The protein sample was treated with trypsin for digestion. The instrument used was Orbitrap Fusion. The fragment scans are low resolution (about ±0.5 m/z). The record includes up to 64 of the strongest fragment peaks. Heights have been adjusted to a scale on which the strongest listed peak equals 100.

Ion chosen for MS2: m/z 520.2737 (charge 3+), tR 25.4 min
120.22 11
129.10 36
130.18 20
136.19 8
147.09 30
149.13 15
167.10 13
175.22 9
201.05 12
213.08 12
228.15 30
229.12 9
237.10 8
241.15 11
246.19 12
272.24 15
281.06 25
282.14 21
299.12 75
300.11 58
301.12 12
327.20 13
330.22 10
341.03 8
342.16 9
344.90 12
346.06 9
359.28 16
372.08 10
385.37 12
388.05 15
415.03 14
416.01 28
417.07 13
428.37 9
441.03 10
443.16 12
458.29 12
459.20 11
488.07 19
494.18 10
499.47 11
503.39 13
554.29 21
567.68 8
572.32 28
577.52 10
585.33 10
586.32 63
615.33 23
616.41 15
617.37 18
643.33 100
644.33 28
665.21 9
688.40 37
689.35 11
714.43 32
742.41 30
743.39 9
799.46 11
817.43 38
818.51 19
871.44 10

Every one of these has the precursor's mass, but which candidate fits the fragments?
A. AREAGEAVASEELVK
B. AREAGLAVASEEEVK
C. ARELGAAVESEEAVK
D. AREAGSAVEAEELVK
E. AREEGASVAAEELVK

Option D.

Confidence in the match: 99%
Peak assignments:
147.09 → y1 +K
246.19 → y2 +V
359.28 → y3 +L
617.37 → y5 +EE
688.40 → y6 +A
344.90 → y6++
817.43 → y7 +E
228.15 → b2 +AR
572.32 → b6
643.33 → b7 +A
742.41 → b8 +V
871.44 → b9 +E
129.10 → y1-H2O
554.29 → b6-H2O
644.33 → b7 13C
689.35 → y6 13C
743.39 → b8 13C
818.51 → y7 13C